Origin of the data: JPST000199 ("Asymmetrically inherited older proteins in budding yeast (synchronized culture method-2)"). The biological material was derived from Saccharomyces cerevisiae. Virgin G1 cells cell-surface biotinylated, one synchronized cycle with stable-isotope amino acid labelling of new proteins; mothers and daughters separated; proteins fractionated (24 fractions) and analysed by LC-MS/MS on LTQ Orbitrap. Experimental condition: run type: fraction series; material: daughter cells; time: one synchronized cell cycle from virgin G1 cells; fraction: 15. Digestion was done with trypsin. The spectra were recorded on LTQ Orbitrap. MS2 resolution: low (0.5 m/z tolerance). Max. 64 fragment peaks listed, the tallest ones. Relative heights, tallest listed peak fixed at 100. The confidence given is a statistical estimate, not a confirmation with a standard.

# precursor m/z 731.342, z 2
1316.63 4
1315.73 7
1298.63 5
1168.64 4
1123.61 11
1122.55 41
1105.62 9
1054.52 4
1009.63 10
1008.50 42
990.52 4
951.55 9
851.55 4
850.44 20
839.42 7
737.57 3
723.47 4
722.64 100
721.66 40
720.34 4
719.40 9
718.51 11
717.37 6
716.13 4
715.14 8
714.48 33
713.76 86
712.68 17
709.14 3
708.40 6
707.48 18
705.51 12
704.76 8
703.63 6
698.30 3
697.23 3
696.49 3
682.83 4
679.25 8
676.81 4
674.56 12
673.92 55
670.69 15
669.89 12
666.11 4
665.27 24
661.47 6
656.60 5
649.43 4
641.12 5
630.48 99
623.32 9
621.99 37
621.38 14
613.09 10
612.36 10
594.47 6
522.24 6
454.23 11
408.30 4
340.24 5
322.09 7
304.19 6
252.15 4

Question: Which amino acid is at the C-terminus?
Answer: Lysine, symbol K.

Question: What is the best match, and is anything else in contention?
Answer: DSHNGTINTNNFK, 99%

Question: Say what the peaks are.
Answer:
322.09: b3-H2O
340.24: b3
408.30: y3
454.23: b4
522.24: y4
612.36: b6
621.38: y11-H2O 2+
623.32: y5
630.48: y11 2+
673.92: y12 2+
722.64: precursor-H2O 2+
839.42: b8
850.44: y7
851.55: y7 M+1
951.55: y8
990.52: y9-H2O
1008.50: y9
1009.63: y9 M+1
1054.52: b10
1105.62: y10-NH3
1122.55: y10
1123.61: y10 M+1
1168.64: b11
1298.63: b12-NH3

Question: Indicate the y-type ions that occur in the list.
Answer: y3, y4, y5, y7, y8, y9, y10, y11 and y12.